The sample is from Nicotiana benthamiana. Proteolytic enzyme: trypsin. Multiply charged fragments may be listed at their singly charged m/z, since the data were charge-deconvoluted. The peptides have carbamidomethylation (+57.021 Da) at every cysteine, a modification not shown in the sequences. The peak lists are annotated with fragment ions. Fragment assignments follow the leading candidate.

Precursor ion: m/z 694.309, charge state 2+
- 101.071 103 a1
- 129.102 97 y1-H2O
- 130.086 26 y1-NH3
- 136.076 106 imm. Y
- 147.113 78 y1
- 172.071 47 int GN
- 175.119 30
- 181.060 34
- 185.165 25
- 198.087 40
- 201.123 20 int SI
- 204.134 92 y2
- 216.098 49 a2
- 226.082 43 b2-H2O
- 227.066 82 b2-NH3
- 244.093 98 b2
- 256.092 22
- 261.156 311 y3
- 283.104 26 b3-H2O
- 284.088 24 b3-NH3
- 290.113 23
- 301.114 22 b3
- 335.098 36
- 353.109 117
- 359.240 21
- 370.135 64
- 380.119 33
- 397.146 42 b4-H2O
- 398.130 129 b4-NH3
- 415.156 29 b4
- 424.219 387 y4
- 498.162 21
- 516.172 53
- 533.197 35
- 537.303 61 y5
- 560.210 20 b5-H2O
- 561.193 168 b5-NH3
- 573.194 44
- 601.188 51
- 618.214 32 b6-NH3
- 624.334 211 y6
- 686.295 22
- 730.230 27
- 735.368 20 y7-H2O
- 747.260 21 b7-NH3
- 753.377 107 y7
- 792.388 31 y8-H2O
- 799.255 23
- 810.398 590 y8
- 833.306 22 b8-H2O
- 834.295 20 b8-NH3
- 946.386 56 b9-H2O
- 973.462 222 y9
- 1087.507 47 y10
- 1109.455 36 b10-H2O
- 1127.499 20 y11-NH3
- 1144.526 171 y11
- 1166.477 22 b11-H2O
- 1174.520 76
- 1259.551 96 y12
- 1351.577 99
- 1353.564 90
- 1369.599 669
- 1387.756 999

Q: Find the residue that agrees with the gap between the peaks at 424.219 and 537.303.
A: The gap equals 113.084 and corresponds to leucine or isoleucine (L/I), which has a residue mass of 113.084.

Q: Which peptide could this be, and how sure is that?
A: QDGNYGESIYGGK (almost certain)